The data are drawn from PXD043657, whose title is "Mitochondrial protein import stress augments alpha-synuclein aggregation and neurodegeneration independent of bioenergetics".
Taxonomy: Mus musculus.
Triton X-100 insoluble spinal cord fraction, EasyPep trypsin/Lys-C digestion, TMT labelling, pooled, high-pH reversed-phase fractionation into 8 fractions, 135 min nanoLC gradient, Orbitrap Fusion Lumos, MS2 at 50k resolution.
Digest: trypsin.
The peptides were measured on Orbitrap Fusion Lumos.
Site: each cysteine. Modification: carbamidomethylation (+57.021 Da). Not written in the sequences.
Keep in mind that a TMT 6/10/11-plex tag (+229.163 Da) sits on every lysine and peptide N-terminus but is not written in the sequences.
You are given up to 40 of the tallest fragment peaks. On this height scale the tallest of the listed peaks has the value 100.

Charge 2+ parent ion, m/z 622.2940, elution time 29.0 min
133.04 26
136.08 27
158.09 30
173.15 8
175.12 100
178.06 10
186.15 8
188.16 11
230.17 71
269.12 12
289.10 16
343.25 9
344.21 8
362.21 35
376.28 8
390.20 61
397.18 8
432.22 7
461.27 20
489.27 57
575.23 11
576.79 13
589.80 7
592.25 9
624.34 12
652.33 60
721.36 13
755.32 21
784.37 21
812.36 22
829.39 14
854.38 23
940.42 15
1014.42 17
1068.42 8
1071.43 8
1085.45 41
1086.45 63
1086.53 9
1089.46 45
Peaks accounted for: 175.12 y1 +R | 432.22 y3 +QE | 592.25 y4 +C | 755.32 y5 +Y | 854.38 y6 +V | 390.20 b1 +C | 489.27 b2 +V | 652.33 b3 +Y | 812.36 b4 +C | 940.42 b5 +Q | 158.09 y1-NH3 | 575.23 y4-NH3 | 362.21 a1 | 461.27 a2 | 624.34 a3 | 784.37 a4 | 289.10 int. CQ | 133.04 immonium C(cam) | 136.08 immonium Y | 230.17 whole tag
Best hit: CVYCQER
Match probability: 99%
Chemical formula: C48[13C]4H83N14[15N]O16S2
Theoretical neutral mass: 1242.5688 Da
Error: +3.7 ppm
Matched intensity: 67%
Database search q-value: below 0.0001
Protein: Sprouty-related, EVH1 domain-containing protein 1 (Spred1, Q924S8)
Position in protein: 335-341
Precursor neutral mass: 1242.573 Da